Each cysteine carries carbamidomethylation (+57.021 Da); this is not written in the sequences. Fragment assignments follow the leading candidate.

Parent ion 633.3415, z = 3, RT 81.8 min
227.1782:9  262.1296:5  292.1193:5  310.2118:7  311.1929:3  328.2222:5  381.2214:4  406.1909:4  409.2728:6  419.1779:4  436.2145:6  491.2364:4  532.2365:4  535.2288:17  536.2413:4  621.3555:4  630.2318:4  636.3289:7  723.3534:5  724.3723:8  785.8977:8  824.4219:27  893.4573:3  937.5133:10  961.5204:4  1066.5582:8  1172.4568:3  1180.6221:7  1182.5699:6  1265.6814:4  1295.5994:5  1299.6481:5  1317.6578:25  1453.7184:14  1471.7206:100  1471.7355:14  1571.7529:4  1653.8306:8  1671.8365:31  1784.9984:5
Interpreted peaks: 1471.7206 y14; 1671.8365 y16; 824.4219 y8; 1317.6578 y12; 535.2288 int. PGHNE; 1453.7184 y14-H2O; 937.5133 y9; 227.1782 b2; 785.8977 y15++; 1066.5582 y10; 1653.8306 y16-H2O; 310.2118 b3-H2O; 636.3289 y6; 436.2145 y4; 409.2728 b4-H2O; 328.2222 b3; 723.3534 y7; 1299.6481 y12-H2O; 961.5204 b9
Match: IITVPGHNEITSSLSSSR
Confidence: 99%
Mods: none; Monoisotopic mass: 1896.9905 Da; Explained intensity: 74%; Measured neutral mass: 1897.003 Da; Residues whose order the peaks leave open: P5-G6, H7-N8, S13-L14, S15-R18

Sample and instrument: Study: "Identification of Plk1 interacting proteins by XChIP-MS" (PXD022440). The sample was prepared from Xenopus laevis. Recorded for this sample: material: chromatin immunoprecipitate from sperm nuclei replicated in egg extract; extract: formaldehyde cross-linked chromatin immunoprecipitation, in-gel tryptic digest. Digestion was done with trypsin. Spectra were acquired on TripleTOF 4600.